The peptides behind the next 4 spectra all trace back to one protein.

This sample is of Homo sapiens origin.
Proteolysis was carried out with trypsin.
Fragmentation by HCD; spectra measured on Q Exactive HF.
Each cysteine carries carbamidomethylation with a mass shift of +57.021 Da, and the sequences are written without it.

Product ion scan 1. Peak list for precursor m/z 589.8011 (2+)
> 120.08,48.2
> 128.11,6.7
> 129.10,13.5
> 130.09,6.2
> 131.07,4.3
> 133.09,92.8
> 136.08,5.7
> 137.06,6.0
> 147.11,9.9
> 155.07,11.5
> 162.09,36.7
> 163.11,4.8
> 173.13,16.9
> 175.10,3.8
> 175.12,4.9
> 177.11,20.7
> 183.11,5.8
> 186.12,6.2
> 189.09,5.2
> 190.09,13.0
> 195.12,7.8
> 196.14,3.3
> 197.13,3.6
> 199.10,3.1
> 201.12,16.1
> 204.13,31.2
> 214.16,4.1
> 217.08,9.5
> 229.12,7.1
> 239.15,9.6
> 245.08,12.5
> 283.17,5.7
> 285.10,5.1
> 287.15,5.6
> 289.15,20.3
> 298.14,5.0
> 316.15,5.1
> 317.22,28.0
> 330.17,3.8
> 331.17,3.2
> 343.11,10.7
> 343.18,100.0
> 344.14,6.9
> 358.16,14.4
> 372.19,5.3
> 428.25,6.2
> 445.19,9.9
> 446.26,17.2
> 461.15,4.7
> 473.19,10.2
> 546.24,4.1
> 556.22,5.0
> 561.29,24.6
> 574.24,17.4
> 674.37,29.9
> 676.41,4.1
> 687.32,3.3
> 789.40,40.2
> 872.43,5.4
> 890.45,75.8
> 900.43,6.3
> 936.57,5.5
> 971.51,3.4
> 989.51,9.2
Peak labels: y1+ 147.11, y2+ 204.13, y3+ 317.22, y4+ 446.26, y5+ 561.29, y6+ 674.37, y7+ 789.40, y8+ 890.45, y9+ 989.51, b1+ 190.09, b2+ 289.15, y1-H2O+ 129.10, y1-NH3+ 130.09, y2-H2O+ 186.12, y4-H2O+ 428.25, y8-H2O+ 872.43, y9-H2O+ 971.51, b3-H2O+ 372.19, a1+ 162.09, internal-VT-CO 173.13, internal-VT-H2O 183.11, internal-TD-CO 189.09, internal-VT 201.12, internal-TD 217.08, internal-DI 229.12, internal-DE 245.08, internal-VTD-H2O 298.14, internal-VTD 316.15, internal-TDI 330.17, internal-DID 344.14, internal-IDE 358.16, internal-TDID 445.19, internal-DIDE 473.19, imm. F 120.08
Shortlist:
- (ac)-FVTDIDELGK	strong

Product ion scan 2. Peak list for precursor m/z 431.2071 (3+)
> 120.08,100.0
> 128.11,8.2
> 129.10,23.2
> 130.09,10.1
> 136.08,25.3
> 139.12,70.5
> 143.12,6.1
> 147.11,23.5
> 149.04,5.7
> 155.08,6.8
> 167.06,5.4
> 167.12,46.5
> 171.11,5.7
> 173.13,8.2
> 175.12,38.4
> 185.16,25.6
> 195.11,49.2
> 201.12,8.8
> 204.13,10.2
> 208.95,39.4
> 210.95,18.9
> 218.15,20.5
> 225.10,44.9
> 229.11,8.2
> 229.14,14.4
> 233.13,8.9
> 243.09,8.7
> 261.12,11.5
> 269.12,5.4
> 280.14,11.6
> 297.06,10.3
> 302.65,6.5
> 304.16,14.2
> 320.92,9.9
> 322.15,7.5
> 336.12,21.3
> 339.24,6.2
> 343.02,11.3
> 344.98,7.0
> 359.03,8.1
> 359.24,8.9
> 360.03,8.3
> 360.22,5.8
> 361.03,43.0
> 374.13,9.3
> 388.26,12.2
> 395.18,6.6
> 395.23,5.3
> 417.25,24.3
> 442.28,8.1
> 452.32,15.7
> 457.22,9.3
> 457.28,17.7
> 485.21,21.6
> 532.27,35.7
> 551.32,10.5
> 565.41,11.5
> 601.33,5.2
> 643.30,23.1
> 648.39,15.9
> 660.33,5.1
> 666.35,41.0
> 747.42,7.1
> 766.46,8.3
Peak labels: y1+ 175.12, y2+ 304.16, y3+ 417.25, y4+ 532.27, y5+ 660.33, b2+ 225.10, b3+ 322.15, b4+ 485.21, y5-NH3+ 643.30, a4+ 457.22, imm. F 120.08, imm. Y 136.08
Shortlist:
- SHPYFQDLER	very strong

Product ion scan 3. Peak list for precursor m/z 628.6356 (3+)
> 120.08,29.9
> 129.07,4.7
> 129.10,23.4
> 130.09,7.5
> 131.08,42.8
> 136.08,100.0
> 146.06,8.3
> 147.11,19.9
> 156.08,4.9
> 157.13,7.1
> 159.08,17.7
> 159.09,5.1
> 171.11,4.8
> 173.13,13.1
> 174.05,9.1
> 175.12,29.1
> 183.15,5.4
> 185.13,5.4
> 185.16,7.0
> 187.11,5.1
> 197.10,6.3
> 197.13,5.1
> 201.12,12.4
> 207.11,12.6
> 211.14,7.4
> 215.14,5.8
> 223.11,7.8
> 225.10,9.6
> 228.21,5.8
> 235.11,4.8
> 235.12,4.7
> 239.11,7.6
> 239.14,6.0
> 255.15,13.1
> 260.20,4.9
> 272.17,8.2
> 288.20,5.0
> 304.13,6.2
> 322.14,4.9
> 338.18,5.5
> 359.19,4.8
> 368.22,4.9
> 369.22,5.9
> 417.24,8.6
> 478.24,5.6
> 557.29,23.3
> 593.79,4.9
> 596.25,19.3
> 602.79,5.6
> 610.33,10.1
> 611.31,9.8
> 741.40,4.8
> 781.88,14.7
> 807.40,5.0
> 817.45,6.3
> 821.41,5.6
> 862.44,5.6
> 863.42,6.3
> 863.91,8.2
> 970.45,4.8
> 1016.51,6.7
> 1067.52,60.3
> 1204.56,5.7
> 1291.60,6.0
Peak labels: y1+ 175.12, y3+ 417.24, y6+ 807.40, y7+ 970.45, y8+ 1067.52, y9+ 1204.56, y9++ 602.79, y10+ 1291.60, y13++ 781.88, y14++ 863.42, b2+ 159.08, b3+ 322.14, y9-H2O++ 593.79, b3-H2O+ 304.13, a2+ 131.08, internal-AL-CO 157.13, internal-LS-CO 173.13, internal-AL 185.13, internal-SH-CO 197.10, internal-LS 201.12, internal-AY-CO 207.11, internal-SH 225.10, internal-AY 235.11, internal-HP 235.12, internal-LSH 338.18, internal-SALS 359.19, imm. F 120.08, imm. Y 136.08
Shortlist:
- SAYSALSHPYFQDLER	very strong

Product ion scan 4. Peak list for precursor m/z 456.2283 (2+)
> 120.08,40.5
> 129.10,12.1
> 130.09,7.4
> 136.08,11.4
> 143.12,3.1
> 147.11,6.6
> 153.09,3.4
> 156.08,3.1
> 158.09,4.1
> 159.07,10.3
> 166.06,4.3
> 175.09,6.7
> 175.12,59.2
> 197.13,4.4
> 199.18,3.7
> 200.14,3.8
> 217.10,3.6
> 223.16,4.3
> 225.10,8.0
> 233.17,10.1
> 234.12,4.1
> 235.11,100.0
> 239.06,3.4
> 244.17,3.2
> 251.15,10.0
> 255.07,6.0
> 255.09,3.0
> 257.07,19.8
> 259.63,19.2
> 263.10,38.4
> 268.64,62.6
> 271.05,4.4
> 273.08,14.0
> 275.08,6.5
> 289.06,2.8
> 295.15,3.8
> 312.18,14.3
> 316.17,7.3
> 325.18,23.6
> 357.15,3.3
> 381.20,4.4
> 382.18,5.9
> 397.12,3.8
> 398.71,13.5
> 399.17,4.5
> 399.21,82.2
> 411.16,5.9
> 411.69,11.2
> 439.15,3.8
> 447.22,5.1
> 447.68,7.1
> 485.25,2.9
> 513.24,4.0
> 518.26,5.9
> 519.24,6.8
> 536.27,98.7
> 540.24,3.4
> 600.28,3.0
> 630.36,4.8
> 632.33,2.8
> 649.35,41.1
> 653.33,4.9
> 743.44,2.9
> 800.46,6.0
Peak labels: y1+ 175.12, y2+ 312.18, y3+ 399.21, y4+ 536.27, y4++ 268.64, y5+ 649.35, y5++ 325.18, y6++ 398.71, b2+ 263.10, b4+ 513.24, b5+ 600.28, y1-NH3+ 158.09, y2-NH3+ 295.15, y3-H2O+ 381.20, y3-NH3+ 382.18, y4-H2O+ 518.26, y4-NH3+ 519.24, y4-H2O++ 259.63, y5-NH3+ 632.33, y5-H2O++ 316.17, a2+ 235.11, a4+ 485.25, p-H2O++ 447.22, internal-LH-CO 223.16, internal-HS 225.10, internal-LH 251.15, imm. F 120.08
Shortlist:
- DFLHSHR	very strong

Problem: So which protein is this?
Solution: Cyclin-dependent kinase 6 (CDK6, Q00534).

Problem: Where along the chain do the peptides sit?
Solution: DFLHSHR (134-140), FVTDIDELGK (265-274), SAYSALSHPYFQDLER (290-305), SHPYFQDLER (296-305).

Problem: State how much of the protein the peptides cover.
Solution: 33 of 326 residues; coverage 10%.